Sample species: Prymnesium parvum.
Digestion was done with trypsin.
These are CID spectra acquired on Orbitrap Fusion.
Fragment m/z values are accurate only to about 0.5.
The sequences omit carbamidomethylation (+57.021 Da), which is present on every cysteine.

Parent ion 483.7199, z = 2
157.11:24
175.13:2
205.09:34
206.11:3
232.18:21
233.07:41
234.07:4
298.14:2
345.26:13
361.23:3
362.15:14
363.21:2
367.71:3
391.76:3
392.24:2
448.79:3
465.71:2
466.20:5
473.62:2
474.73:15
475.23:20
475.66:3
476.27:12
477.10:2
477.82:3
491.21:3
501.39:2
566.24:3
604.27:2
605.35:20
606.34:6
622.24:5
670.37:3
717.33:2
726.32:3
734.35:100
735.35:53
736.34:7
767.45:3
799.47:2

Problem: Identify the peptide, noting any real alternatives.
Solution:
* TMEEMIGR	99%

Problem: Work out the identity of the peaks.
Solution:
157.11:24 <y1-H2O>
175.13:2 <y1>
205.09:34 <a2>
206.11:3 <none>
232.18:21 <y2>
233.07:41 <b2>
234.07:4 <none>
298.14:2 <none>
345.26:13 <y3>
361.23:3 <none>
362.15:14 <b3>
363.21:2 <b3 M+1>
367.71:3 <y6++>
391.76:3 <none>
392.24:2 <none>
448.79:3 <none>
465.71:2 <none>
466.20:5 <none>
473.62:2 <none>
474.73:15 <prec-H2O++>
475.23:20 <none>
475.66:3 <none>
476.27:12 <y4>
477.10:2 <y4 M+1>
477.82:3 <none>
491.21:3 <b4>
501.39:2 <none>
566.24:3 <none>
604.27:2 <b5-H2O>
605.35:20 <y5>
606.34:6 <y5 M+1>
622.24:5 <b5>
670.37:3 <none>
717.33:2 <none>
726.32:3 <none>
734.35:100 <y6>
735.35:53 <none>
736.34:7 <none>
767.45:3 <none>
799.47:2 <none>

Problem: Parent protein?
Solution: Glutamate synthase [NADH] (AB1Y20_018047, A0AB34JQM8), residues 1214 to 1221.

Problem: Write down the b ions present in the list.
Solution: b2, b3, b4 and b5.

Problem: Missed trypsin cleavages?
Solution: None.